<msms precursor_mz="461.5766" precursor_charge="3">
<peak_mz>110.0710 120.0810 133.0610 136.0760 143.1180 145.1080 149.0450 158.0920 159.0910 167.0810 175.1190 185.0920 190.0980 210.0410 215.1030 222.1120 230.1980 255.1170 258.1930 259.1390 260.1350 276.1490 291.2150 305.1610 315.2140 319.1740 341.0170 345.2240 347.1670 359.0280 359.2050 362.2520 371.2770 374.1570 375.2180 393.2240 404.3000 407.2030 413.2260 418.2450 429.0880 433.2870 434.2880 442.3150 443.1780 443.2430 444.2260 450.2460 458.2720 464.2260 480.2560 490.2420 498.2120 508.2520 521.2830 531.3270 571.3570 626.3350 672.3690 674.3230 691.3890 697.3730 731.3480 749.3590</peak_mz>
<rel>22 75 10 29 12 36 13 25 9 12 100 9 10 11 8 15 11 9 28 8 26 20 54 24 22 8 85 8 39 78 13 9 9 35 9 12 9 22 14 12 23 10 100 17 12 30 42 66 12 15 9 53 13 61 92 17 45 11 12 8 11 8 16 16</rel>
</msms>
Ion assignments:
- imm. F, 120.0810
- intact tag, 145.1080
- y1-17, 158.0920
- y1, 175.1190
- b1, 260.1350
- y2-17, 305.1610
- y3, 393.2240
- b2, 407.2030
- y4, 450.2460
- a3, 480.2560
- b3-18, 490.2420
- b3, 508.2520
- y5, 521.2830
- b5-18, 674.3230
- y7, 691.3890
- b6-18, 731.3480
- b6, 749.3590
Peptide: [iTRAQ4plex]-DFTPSGIAGAFR (prob. 99%)
Formula: C60[13C]3H95N16[15N]O18 | Explained intensity: 39% | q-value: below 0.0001 | From protein: ATP synthase F(0) complex subunit f, mitochondrial (Atp5mf, P56135) | Species: Mus musculus | Neutral mass: 1381.708 Da

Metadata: organism=Mus musculus. Sample details: material: sperm; itraq mix: Cmtm4 knockout and wild type. Digest: trypsin. Mass spectrometer used: Q Exactive.